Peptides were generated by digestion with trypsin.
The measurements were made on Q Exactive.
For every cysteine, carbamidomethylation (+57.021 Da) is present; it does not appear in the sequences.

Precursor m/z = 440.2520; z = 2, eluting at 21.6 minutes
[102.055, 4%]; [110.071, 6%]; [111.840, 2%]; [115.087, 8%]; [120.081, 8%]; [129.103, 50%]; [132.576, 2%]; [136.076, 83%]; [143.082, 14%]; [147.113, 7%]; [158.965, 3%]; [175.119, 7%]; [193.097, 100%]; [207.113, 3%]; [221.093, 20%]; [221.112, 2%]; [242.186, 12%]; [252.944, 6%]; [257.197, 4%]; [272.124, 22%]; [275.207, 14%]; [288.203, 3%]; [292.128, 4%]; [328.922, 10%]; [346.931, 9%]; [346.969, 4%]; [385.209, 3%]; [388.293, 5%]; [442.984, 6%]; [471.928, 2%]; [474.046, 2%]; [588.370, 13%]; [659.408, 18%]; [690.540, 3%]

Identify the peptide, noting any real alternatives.
1. GYAAELKK | 0.99

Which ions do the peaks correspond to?
immonium E at 102.055 | int(AA-CO) at 115.087 | y1-H2O+ at 129.103 | immonium Y at 136.076 | int(AA) at 143.082 | y1+ at 147.113 | a2+ at 193.097 | b2+ at 221.093 | int(LK) at 242.186 | y2-H2O+ at 257.197 | int(AAE) at 272.124 | y2+ at 275.207 | b3+ at 292.128 | int(AAEL) at 385.209 | y3+ at 388.293 | y5+ at 588.370 | y6+ at 659.408

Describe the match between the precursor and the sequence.
The calculated m/z is 440.2504, so the error is +3.7 ppm.

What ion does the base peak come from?
That's a2+ at m/z 193.097, in other words the first 2 residues (GY), charge 1+, minus CO.

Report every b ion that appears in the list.
b2 and b3.